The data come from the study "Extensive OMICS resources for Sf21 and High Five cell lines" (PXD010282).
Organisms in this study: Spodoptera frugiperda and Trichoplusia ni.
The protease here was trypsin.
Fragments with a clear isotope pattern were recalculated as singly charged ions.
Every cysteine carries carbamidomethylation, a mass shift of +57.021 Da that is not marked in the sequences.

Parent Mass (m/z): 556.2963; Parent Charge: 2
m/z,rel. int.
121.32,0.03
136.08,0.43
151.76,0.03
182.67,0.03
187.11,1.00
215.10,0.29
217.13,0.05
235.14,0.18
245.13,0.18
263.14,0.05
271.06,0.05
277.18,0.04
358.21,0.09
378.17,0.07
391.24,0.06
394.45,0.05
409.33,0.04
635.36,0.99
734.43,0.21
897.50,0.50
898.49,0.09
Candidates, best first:
1. DVYVPFLMK - 0.99
Error: -0.3 ppm | Share of listed intensity explained: 92% | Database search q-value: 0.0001 | Species: Trichoplusia ni | Order not fixed by the main ion series: D1-V2, P5-F6, L7-K9
Peaks accounted for: y3 at 391.24, y5 at 635.36, y6 at 734.43, y7 at 897.50, b2 at 215.10, b3 at 378.17, a2 at 187.11, int(PF-CO) at 217.13, int(VY-CO) at 235.14, int(PF) at 245.13, int(VY) at 263.14, int(PFL) at 358.21, immonium Y at 136.08